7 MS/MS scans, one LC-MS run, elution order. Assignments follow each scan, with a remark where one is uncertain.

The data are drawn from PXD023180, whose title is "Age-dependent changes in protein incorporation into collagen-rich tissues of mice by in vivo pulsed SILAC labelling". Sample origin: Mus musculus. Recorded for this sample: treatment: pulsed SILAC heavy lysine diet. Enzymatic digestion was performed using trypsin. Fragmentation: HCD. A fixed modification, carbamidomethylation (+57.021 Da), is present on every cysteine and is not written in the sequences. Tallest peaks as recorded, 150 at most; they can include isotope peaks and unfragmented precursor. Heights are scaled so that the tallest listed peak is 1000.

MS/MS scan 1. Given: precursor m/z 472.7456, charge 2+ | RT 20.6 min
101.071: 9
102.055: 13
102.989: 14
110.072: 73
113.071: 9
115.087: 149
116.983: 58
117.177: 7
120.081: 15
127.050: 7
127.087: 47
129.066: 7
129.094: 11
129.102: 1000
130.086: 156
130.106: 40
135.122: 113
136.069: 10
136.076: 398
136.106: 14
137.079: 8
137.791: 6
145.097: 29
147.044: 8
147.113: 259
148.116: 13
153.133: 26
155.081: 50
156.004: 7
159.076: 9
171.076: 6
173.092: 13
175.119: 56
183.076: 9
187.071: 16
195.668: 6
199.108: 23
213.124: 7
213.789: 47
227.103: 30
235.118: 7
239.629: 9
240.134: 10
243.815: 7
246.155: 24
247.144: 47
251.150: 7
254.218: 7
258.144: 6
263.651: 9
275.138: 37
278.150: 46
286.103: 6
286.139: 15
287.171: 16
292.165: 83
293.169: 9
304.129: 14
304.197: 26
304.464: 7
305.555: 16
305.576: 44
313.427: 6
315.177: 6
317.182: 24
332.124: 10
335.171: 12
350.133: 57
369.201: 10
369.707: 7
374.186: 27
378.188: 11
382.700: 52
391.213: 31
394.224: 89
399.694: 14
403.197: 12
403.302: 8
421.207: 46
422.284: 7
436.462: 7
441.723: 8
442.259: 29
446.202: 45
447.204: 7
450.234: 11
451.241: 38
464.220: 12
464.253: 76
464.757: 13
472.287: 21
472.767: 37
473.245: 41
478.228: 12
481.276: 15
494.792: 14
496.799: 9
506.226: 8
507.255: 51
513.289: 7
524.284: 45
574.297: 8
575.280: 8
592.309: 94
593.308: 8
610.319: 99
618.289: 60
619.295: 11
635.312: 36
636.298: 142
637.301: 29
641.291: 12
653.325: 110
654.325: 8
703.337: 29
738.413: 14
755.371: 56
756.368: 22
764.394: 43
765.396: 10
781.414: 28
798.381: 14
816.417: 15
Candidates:
- YKEGYR[+0.9840]K (0.90)
Bond coverage: 6 of 6
From protein: Nebulin (Neb, A0A571BF58)
Species: Mus musculus
Fragment matches:
y1: 147.11
y2: 304.20
y4: 524.28
y5: 653.33
y6: 781.41
y6++: 391.21
b2: 292.17
b3: 421.21
b4: 478.23
b5: 641.29
b6: 798.38
b6++: 399.69
y1-H2O: 129.10
y1-NH3: 130.09
y2-NH3: 287.17
y3-NH3: 450.23
y4-NH3: 507.26
y5-H2O: 635.31
y5-NH3: 636.30
y6-NH3: 764.39
y6-NH3++: 382.70
b2-NH3: 275.14
b3-H2O: 403.20
internal EGY-H2O: 332.12
internal EGY: 350.13
E immonium: 102.06
Y immonium: 136.08
y1-H2O M+1: 130.11
Y immonium M+1: 137.08
y1 M+1: 148.12
b2 M+1: 293.17
y5-NH3 M+1: 637.30
y5 M+1: 654.33
y6-NH3 M+1: 765.40

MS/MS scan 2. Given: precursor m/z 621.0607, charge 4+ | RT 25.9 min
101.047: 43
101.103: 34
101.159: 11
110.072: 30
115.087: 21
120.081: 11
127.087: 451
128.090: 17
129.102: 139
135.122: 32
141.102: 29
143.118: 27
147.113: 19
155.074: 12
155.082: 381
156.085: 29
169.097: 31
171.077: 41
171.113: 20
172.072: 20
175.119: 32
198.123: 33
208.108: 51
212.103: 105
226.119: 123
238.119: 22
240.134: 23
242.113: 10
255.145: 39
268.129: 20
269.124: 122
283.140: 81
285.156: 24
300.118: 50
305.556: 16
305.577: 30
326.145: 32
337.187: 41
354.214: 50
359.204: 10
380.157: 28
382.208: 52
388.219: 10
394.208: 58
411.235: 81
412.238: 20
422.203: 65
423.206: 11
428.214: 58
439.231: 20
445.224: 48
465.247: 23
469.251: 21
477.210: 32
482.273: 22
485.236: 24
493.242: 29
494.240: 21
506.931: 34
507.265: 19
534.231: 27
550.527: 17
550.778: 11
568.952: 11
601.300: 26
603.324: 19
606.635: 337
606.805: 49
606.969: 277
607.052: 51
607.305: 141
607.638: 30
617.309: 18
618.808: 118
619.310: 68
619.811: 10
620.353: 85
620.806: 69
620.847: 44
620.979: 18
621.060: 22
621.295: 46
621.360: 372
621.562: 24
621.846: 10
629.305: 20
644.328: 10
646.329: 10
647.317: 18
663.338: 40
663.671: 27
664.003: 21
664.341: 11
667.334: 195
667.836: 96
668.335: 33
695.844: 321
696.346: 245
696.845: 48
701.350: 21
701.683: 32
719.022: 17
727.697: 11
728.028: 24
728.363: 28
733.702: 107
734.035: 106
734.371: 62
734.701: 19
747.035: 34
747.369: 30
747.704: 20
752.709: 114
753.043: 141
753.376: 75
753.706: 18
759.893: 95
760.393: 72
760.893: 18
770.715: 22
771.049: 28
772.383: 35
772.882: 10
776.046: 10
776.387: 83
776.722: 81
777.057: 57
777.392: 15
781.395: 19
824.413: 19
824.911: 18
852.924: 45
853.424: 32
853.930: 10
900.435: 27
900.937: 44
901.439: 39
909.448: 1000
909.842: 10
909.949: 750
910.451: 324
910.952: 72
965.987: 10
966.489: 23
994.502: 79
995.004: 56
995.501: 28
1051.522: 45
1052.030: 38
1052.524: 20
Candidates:
- GPAGPNGIP[+15.9949]GEKGPP[+15.9949]GERGGP[+15.9949]GPAGPR (0.70)
Fragment matches:
y1: 175.12
y9: 781.40
y10++: 469.25
y13++: 618.81
y14++: 667.33
y14+++: 445.22
y15++: 695.84
y16++: 759.89
y16+++: 506.93
y17++: 824.41
y18++: 852.92
y18+++: 568.95
y19++: 909.45
y19+++: 606.64
y20++: 965.99
y20+++: 644.33
y21++: 994.50
y21+++: 663.34
y22++: 1051.52
y22+++: 701.35
y23+++: 733.70
y24+++: 752.71
y25+++: 776.39
y26++++: 606.81
b2: 155.08
b3: 226.12
b4: 283.14
y2-NH3: 255.15
y19-H2O++: 900.44
y19-NH3++: 900.94
b3-H2O: 208.11
b6-NH3: 477.21
b7-NH3: 534.23
b8-H2O: 646.33
b8-NH3: 647.32
a2: 127.09
a3: 198.12
parent++++: 621.06
internal PA-CO: 141.10
internal GI-CO: 143.12
internal PA: 169.10
internal P[+15.9949]G: 171.08
internal GI: 171.11
internal NG: 172.07
internal PN: 212.10
internal GPP[+15.9949]: 268.13
internal GPN: 269.12
internal NGI: 285.16
internal P[+15.9949]GE: 300.12
internal GPNG: 326.15
internal PNGI: 382.21
internal P[+15.9949]GEK: 428.21
internal P[+15.9949]GEKG: 485.24
internal P[+15.9949]GPAGP: 493.24
internal PAGPNG: 494.24
a2 M+1: 128.09
b2 M+1: 156.09
y16+++ M+1: 507.27
y19+++ M+1: 606.97
y26++++ M+1: 607.05
y26++++ M+2: 607.31
y13++ M+1: 619.31
y13++ M+2: 619.81
y21+++ M+1: 663.67
y21+++ M+2: 664.00
y21+++ M+3: 664.34
y14++ M+1: 667.84
y14++ M+2: 668.34
y15++ M+1: 696.35
y15++ M+2: 696.85
y22+++ M+1: 701.68
y23+++ M+1: 734.04
y23+++ M+2: 734.37
y23+++ M+3: 734.70
y24+++ M+1: 753.04
y24+++ M+2: 753.38
y24+++ M+3: 753.71
y16++ M+1: 760.39
y16++ M+2: 760.89
y25+++ M+1: 776.72
y25+++ M+2: 777.06
y25+++ M+3: 777.39
y17++ M+1: 824.91
y18++ M+1: 853.42
y18++ M+2: 853.93
y19-NH3++ M+1: 901.44
y19++ M+1: 909.95
y19++ M+2: 910.45
y19++ M+3: 910.95
y20++ M+1: 966.49
y21++ M+1: 995.00
y21++ M+2: 995.50
y22++ M+1: 1052.03
y22++ M+2: 1052.52

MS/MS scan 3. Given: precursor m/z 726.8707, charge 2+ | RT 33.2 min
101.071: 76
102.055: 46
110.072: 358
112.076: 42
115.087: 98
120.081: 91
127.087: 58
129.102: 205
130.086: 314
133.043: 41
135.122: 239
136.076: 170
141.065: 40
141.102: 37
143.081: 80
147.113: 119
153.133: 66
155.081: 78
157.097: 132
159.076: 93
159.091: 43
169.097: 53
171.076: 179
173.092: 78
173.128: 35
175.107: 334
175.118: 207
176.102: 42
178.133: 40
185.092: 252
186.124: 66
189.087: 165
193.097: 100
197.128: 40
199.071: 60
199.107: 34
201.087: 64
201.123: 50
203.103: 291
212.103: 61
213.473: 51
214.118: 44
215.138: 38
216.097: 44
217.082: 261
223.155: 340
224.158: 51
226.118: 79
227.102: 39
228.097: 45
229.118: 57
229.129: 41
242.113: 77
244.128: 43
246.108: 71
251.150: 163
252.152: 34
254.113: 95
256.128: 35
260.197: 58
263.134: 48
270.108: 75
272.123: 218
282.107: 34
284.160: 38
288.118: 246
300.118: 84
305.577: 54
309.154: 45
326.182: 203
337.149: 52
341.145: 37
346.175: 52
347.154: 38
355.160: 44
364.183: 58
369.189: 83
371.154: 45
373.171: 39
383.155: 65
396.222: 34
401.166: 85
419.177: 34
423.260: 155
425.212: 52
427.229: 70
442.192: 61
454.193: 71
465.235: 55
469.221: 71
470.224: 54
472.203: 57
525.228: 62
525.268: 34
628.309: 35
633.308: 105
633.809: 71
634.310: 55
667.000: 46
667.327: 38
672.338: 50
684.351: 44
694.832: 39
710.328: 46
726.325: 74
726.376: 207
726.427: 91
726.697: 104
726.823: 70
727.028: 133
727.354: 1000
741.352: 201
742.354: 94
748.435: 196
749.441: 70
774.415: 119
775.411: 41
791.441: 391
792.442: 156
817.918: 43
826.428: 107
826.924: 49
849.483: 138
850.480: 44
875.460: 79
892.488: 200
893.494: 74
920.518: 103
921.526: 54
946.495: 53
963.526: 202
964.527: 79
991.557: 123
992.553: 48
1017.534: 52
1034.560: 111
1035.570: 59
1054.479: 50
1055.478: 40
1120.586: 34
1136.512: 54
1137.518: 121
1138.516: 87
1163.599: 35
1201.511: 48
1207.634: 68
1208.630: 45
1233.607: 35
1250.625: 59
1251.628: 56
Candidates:
- TTSEAATPNR[+0.9840]YLK (0.90)
Bond coverage: 9 of 12
From protein: Myomesin 2 (Myom2, Q14BI5)
Species: Mus musculus
Fragment matches:
y1: 147.11
y2: 260.20
y3: 423.26
y6: 791.44
y6++: 396.22
y7: 892.49
y8: 963.53
y9: 1034.56
y10: 1163.60
y11: 1250.63
b2: 203.10
b4: 419.18
y1-H2O: 129.10
y1-NH3: 130.09
y6-NH3: 774.42
y7-NH3: 875.46
y8-NH3: 946.50
y9-NH3: 1017.53
y11-NH3: 1233.61
b2-H2O: 185.09
b3-H2O: 272.12
b4-H2O: 401.17
b5-H2O: 472.20
a2: 175.11
internal AAT-H2O: 226.12
internal AAT: 244.13
internal SEA-H2O: 270.11
internal SEA: 288.12
internal PNR[+0.9840]: 369.19
internal EAAT: 373.17
E immonium: 102.06
Y immonium: 136.08
y6-NH3 M+1: 775.41
y6 M+1: 792.44
y7 M+1: 893.49
y8 M+1: 964.53
y9 M+1: 1035.57
y11 M+1: 1251.63

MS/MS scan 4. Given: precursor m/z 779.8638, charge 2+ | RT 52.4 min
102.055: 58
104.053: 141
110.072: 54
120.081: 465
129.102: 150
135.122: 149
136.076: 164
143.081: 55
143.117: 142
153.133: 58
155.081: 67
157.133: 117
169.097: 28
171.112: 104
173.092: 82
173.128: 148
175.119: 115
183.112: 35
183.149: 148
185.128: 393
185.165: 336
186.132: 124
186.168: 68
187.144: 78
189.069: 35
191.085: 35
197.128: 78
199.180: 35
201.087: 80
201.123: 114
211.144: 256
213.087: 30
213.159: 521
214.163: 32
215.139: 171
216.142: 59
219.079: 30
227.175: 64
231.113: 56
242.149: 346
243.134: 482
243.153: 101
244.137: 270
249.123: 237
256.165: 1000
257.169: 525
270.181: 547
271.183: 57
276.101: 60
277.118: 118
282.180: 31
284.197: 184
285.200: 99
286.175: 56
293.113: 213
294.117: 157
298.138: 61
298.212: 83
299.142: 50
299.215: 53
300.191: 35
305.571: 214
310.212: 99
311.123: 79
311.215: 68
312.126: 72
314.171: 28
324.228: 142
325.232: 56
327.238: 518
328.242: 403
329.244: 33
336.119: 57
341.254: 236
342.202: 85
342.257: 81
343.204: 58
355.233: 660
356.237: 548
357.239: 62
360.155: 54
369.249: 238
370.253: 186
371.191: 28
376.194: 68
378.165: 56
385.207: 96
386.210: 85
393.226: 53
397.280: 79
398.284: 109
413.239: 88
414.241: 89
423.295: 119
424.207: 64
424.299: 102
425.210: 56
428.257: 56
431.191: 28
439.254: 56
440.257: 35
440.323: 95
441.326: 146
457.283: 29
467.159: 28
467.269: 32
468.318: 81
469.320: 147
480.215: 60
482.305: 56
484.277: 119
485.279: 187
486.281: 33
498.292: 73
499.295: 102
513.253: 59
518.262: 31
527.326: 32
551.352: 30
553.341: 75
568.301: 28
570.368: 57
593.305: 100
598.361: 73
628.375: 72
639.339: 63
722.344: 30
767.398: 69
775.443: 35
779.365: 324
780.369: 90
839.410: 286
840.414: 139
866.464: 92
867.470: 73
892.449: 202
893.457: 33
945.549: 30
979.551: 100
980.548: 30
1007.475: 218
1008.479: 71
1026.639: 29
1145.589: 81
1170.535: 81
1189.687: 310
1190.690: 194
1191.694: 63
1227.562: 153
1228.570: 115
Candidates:
- ISMGYDLGEAEFAR (0.90)
Bond coverage: 9 of 13
From protein: Alpha-actinin-2 (Actn2, Q9JI91)
Species: Mus musculus
Fragment matches:
y1: 175.12
y3: 393.23
y5: 593.31
y6: 722.34
y8: 892.45
y9: 1007.48
y10: 1170.54
y11: 1227.56
b2: 201.12
y3-NH3: 376.19
b2-H2O: 183.11
a2: 173.13
E immonium: 102.06
M immonium: 104.05
F immonium: 120.08
Y immonium: 136.08
y8 M+1: 893.46
y9 M+1: 1008.48
y11 M+1: 1228.57

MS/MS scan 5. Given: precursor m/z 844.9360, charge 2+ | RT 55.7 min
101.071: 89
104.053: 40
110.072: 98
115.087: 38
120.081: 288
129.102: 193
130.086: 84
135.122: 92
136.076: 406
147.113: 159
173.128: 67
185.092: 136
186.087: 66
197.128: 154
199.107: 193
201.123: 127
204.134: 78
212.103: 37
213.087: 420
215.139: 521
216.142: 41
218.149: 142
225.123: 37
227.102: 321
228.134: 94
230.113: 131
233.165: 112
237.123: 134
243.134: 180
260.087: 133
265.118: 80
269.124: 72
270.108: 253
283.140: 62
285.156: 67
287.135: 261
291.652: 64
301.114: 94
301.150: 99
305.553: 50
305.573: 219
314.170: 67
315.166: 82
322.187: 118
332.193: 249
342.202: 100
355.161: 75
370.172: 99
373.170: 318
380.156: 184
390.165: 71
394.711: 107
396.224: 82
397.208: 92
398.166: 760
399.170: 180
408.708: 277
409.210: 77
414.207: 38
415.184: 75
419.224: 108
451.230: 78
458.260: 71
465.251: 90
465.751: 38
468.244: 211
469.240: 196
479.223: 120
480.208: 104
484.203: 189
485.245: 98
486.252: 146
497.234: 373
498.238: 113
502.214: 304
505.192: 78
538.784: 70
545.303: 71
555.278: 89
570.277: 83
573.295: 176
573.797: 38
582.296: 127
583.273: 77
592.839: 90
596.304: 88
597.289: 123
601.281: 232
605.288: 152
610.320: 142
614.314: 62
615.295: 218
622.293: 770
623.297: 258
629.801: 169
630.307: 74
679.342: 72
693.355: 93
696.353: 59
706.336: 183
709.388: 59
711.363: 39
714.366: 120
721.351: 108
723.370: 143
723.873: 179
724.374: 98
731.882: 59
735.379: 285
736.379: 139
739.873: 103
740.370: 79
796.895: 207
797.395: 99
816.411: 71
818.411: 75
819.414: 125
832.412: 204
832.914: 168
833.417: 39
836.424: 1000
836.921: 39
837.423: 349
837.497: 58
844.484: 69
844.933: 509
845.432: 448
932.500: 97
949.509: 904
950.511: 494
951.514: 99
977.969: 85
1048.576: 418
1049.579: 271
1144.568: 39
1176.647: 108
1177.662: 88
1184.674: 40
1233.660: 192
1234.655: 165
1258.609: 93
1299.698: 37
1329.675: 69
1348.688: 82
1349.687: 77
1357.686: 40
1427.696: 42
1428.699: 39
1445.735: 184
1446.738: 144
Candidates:
- PEYDGVDRVINVNAK (0.85)
Bond coverage: 8 of 14
From protein: Calsequestrin-1 (Casq1, O09165)
Species: Mus musculus
Fragment matches:
y1: 147.11
y2: 218.15
y3: 332.19
y5: 545.30
y11: 1184.67
y11++: 592.84
y12: 1299.70
y13++: 731.88
b2: 227.10
b3: 390.17
b4: 505.19
b10: 1144.57
b11: 1258.61
b11++: 629.80
b12++: 679.34
y1-H2O: 129.10
y1-NH3: 130.09
y2-NH3: 201.12
y3-NH3: 315.17
y13-NH3: 1445.74
y13-NH3++: 723.37
a2: 199.11
parent-NH3++: 836.42
parent++: 844.93
internal VNA: 285.16
Y immonium: 136.08
b11++ M+1: 630.31
y13-NH3++ M+1: 723.87
y13-NH3++ M+2: 724.37
parent-NH3++ M+1: 836.92
parent++ M+1: 845.43
y13-NH3 M+1: 1446.74

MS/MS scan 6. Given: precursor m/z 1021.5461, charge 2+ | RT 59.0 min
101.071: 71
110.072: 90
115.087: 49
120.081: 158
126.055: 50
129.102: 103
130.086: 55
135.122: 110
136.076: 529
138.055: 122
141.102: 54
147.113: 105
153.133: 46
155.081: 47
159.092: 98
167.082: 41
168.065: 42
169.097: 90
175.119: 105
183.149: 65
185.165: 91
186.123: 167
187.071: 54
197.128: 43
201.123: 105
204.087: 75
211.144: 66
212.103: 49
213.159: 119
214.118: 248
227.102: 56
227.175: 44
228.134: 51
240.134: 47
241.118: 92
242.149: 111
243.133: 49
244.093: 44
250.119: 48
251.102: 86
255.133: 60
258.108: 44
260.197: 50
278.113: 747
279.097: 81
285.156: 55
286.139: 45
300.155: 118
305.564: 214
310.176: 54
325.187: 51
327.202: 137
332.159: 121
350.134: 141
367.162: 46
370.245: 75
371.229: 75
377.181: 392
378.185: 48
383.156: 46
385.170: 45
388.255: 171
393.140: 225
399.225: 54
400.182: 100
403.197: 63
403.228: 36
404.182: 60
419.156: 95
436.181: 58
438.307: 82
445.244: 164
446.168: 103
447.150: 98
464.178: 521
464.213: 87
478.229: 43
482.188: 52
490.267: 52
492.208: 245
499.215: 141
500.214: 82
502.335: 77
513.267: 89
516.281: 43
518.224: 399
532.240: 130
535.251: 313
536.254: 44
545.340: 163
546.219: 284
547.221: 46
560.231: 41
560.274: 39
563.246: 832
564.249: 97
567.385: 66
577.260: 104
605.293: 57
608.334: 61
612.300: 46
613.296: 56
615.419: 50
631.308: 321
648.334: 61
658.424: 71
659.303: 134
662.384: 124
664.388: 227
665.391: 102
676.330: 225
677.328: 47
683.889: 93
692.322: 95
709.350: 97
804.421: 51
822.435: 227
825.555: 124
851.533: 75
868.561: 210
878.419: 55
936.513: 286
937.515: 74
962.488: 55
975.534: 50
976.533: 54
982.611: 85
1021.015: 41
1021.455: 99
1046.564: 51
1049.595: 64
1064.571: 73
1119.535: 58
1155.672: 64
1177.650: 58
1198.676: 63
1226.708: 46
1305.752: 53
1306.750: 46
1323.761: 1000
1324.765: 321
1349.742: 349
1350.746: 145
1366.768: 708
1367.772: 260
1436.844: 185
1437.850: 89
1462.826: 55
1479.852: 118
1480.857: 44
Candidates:
- ADYNVLPASENPLLR[+0.9840]QLK (0.90)
Bond coverage: 13 of 17
Fragment matches:
y1: 147.11
y2: 260.20
y3: 388.26
y4: 545.34
y5: 658.42
y7: 868.56
y8: 982.61
y10: 1198.68
y12: 1366.77
y12++: 683.89
y13: 1479.85
b2: 187.07
b3: 350.13
b4: 464.18
b5: 563.25
b6: 676.33
y1-H2O: 129.10
y1-NH3: 130.09
y3-H2O: 370.25
y3-NH3: 371.23
y7-NH3: 851.53
y12-NH3: 1349.74
y13-NH3: 1462.83
b4-H2O: 446.17
b4-NH3: 447.15
b5-NH3: 546.22
b6-NH3: 659.30
a4: 436.18
a5: 535.25
a6: 648.33
internal NPL: 325.19
internal NVL: 327.20
internal YNV: 377.18
internal PASE: 385.17
internal DYN: 393.14
internal YNVL: 490.27
internal DYNV: 492.21
internal PASEN: 499.22
Q immonium: 101.07
Y immonium: 136.08
internal YNV M+1: 378.19
internal PASEN M+1: 500.21
a5 M+1: 536.25
b5-NH3 M+1: 547.22
b5 M+1: 564.25
b6 M+1: 677.33
y12-NH3 M+1: 1350.75
y12 M+1: 1367.77
y13 M+1: 1480.86

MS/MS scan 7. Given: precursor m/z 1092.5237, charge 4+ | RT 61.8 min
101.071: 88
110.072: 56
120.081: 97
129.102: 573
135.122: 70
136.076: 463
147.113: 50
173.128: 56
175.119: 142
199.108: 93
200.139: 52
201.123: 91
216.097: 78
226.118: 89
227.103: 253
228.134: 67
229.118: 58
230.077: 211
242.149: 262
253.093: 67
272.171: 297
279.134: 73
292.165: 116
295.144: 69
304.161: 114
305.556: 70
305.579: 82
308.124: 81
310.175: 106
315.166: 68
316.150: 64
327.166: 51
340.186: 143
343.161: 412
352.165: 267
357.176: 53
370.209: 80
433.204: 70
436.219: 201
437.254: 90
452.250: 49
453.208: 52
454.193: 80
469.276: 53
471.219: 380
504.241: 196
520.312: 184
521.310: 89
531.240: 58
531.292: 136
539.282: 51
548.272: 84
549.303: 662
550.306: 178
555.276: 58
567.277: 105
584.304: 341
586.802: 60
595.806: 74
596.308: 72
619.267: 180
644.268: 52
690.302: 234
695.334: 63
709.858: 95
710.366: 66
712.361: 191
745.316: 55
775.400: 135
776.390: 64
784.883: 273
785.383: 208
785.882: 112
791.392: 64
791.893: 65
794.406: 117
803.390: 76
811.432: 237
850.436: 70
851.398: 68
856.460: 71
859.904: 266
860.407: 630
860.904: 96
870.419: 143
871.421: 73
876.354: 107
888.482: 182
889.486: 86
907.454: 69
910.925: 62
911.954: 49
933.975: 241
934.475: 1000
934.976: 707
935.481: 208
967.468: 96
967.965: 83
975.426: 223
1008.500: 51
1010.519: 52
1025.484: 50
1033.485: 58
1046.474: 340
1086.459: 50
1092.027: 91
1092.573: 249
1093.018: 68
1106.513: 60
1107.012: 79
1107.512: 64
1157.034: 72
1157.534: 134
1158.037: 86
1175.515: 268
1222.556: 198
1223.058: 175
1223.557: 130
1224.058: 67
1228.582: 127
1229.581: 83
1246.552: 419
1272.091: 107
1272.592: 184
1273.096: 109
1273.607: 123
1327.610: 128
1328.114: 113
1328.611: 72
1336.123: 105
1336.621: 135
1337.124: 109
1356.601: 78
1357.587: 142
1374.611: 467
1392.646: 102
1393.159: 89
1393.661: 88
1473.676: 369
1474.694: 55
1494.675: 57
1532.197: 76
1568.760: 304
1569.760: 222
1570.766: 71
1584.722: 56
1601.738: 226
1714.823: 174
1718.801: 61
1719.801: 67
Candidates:
- SGYKIPELSQSLDYIQVMTYDLHDPKDGYTGENSPLYK selected as M+2 (0.50)
- SGYKIPELSQSLDYIQ[+0.9840]VMTYDLHDPKDGYTGENSPLYK selected as M+1 (0.40)
From protein: Chitinase-like protein 3 (Chil3, O35744)
Species: Mus musculus
Fragment matches for the leading candidate:
y1: 147.11
y2: 310.18
y4: 520.31
y7: 850.44
y8: 907.45
y9: 1008.50
y11: 1228.58
y14: 1568.76
y14++: 784.88
y16++: 910.93
y17++: 967.47
y19++: 1106.51
y20++: 1157.03
y21++: 1222.56
y22++: 1272.09
y23++: 1336.12
b3: 308.12
b4: 436.22
b5: 549.30
b7: 775.40
b8: 888.48
b11++: 595.81
b13++: 709.86
b14++: 791.39
y1-H2O: 129.10
y2-H2O: 292.17
y23-NH3++: 1327.61
b5-H2O: 531.29
b6-NH3++: 315.17
b11-H2O++: 586.80
a5: 521.31
parent++++: 1092.03
internal SLD: 316.15
internal IPE: 340.19
internal PELSQ: 555.28
Q immonium: 101.07
H immonium: 110.07
Y immonium: 136.08
b5 M+1: 550.31
b11++ M+1: 596.31
b13++ M+1: 710.37
y14++ M+1: 785.38
y14++ M+2: 785.88
b14++ M+1: 791.89
b8 M+1: 889.49
y17++ M+1: 967.97
y19++ M+1: 1107.01
y19++ M+2: 1107.51
y20++ M+1: 1157.53
y20++ M+2: 1158.04
y21++ M+1: 1223.06
y21++ M+2: 1223.56
y21++ M+3: 1224.06
y11 M+1: 1229.58
y22++ M+1: 1272.59
y22++ M+2: 1273.10
y22++ M+3: 1273.61
y23-NH3++ M+1: 1328.11
y23-NH3++ M+2: 1328.61
y23++ M+1: 1336.62
y23++ M+2: 1337.12
y14 M+1: 1569.76
y14 M+2: 1570.77